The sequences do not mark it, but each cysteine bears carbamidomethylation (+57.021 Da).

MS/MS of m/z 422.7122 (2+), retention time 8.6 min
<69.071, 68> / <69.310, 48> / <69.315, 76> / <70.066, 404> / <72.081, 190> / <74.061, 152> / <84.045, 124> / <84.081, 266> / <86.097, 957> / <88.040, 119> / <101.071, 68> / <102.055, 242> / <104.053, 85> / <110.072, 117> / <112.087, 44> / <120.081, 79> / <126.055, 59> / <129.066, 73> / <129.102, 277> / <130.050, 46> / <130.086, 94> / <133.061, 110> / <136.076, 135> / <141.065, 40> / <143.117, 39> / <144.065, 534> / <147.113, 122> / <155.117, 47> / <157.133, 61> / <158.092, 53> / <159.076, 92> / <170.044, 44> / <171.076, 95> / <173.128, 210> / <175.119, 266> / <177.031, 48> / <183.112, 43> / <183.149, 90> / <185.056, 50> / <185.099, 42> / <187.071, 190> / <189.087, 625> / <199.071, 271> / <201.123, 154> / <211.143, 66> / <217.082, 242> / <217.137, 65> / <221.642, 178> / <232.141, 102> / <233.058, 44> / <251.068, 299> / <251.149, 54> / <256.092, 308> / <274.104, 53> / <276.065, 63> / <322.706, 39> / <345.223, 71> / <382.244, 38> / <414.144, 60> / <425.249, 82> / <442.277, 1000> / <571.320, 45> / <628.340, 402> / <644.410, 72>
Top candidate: DTGEPLGR
Certainty: 90%
Not ruled out: DTGEPIGR, probability 10%
I/L variants: identical fragment masses.
Modified residues: none
Molecular formula: C34H57N11O14
Calculated monoisotopic mass: 843.4086 Da
Explained intensity: 61%
Bonds covered: 6 of 7
Neutral mass: 843.410 Da
Residues the ladder does not order: D1-T2
Peak identities (best match): y1 = 175.12, y2 = 232.14, y3 = 345.22, y4 = 442.28, y4^2 = 221.64, y5 = 571.32, y6 = 628.34, b2 = 217.08, b3 = 274.10, y1-17 = 158.09, y4-17 = 425.25, b2-18 = 199.07, b3-18 = 256.09, a1 = 88.04, a2 = 189.09, int(TG-18) = 141.07, int(TG) = 159.08, int(PL-28) = 183.15, int(GE) = 187.07, int(PL) = 211.14, immonium P = 70.07, immonium T = 74.06, immonium E-18 = 84.05, immonium L/I = 86.10, immonium E = 102.06, immonium R-17 = 112.09

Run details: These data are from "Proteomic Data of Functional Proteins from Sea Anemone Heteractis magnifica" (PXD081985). Protein digestion was performed with trypsin. Acquired on Q Exactive with HCD.